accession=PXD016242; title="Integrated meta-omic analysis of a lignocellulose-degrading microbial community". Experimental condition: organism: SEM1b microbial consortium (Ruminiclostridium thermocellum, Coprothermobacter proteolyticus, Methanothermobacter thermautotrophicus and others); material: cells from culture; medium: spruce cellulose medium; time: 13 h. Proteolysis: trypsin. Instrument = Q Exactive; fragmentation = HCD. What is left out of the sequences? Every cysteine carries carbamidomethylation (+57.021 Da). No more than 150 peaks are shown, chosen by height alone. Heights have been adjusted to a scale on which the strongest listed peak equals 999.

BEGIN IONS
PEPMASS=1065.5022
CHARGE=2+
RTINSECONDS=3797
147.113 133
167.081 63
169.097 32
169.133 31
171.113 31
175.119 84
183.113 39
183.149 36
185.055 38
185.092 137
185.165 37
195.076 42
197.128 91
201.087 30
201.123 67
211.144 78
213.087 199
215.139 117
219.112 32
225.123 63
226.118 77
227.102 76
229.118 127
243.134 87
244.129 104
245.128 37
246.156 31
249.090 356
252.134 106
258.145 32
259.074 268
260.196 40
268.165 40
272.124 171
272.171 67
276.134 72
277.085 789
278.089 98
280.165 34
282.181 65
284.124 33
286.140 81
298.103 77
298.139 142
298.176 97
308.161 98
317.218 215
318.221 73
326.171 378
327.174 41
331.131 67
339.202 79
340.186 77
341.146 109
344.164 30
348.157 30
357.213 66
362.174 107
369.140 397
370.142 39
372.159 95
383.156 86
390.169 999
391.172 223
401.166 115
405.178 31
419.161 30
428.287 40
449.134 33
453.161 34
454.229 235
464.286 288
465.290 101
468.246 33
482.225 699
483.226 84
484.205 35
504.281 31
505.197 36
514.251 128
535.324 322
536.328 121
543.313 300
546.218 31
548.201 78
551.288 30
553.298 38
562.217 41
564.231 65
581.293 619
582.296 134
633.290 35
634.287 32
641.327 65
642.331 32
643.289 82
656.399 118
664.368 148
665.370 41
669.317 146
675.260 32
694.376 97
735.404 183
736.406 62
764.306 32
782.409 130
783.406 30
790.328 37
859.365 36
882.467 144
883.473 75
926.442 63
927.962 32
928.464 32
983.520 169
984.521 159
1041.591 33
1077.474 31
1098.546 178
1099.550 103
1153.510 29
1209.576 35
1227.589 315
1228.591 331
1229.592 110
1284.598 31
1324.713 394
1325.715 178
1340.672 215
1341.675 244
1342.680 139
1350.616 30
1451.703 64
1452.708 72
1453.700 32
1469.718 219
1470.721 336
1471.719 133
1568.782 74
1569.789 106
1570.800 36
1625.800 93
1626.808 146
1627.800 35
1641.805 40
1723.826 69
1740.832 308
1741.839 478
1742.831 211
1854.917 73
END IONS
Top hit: M(+15.99)EIN(+0.98)GVEIEDTFAEAFGIK (99%)
Elemental formula: C94H144N20O34S
Monoisotopic mass: 2128.9875 Da
Mass error: +1.1 ppm
Matched intensity: 57%
Bonds covered: 17 of 18
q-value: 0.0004
From protein: Formylmethanofuran--tetrahydromethanopterin formyltransferase (ftr, P21348)
Position in protein: 1-19
Taxon: Methanothermobacter thermautotrophicus
Neutral mass: 2128.990 Da
Order taken from the database: M1-E2
Fragment assignments: y1 (147.113); b2-CH4SO (213.087); a2 (249.090); b2-H2O (259.074); y2 (260.196); int N(+0.98)GV (272.124); int AFG (276.134); b2 (277.085); b2 13C (278.089); int IN(+0.98)G (286.140); y3 (317.218); y3 13C (318.221); b3-CH4SO (326.171); b3-CH4SO 13C (327.174); int FAE (348.157); a3 (362.174); b3-H2O (372.159); b3 (390.169); b3 13C (391.172); int N(+0.98)GVE (401.166); int EAFG (405.178); y4 (464.286); y4 13C (465.290); b4 (505.197); y5 (535.324); y5 13C (536.328); b5 (562.217); y6 (664.368); y6 13C (665.370); y7 (735.404); y7 13C (736.406); b7 (790.328); y8 (882.467); y8 13C (883.473); y9 (983.520); y9 13C (984.521); y10 (1098.546); y10 13C (1099.550); y11-H2O (1209.576); y11 (1227.589); y11 13C (1228.591); y11 13C2 (1229.592); y12 (1340.672); y12 13C (1341.675); y12 13C2 (1342.680); y13-H2O (1451.703); y13-H2O 13C (1452.708); y13-H2O 13C2 (1453.700); y13 (1469.718); y13 13C (1470.721); y13 13C2 (1471.719); y14 (1568.782); y14 13C (1569.789); y14 13C2 (1570.800); y15 (1625.800); y15 13C (1626.808); y15 13C2 (1627.800); y16 (1740.832); y16 13C (1741.839); y16 13C2 (1742.831)